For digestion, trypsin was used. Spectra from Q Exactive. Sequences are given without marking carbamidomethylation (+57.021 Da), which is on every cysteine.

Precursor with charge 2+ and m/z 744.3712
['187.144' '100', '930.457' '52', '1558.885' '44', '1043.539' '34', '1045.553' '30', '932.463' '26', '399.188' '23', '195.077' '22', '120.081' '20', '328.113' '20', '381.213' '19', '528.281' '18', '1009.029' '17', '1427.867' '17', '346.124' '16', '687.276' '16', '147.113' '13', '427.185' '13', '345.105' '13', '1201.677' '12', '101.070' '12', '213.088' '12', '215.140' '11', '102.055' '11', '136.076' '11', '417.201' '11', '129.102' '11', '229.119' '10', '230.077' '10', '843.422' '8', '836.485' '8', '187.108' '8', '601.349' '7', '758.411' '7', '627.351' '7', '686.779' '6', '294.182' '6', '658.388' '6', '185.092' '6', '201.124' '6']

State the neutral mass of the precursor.
From (m/z − 1.00728) × 2 we get 1486.728 Da.

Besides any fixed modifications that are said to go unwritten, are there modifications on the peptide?
No, nothing to report.

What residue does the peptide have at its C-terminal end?
The residue is lysine (K).

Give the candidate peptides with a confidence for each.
{"ETDVLSSEVFSFK": "firm, 99%"}

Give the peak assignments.
102.06 (a1), 120.08 (Imm-F), 129.10 (y1-H2O), 147.11 (y1), 213.09 (b2-H2O), 294.18 (y2), 328.11 (b3-H2O), 346.12 (b3), 381.21 (y3), 417.20 (internal LSSE), 427.19 (b4-H2O), 528.28 (y4), 627.35 (y5), 843.42 (y7), 930.46 (y8), 1043.54 (y9)

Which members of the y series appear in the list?
y1, y2, y3, y4, y5, y7, y8 and y9.

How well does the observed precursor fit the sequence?
The mass error is +5.8 ppm, as the calculated m/z is 744.3668.

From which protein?
FecR protein domain-containing protein (TPE_2594, S6A548, Treponema pedis), residues 370 to 382.

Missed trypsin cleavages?
Zero missed sites.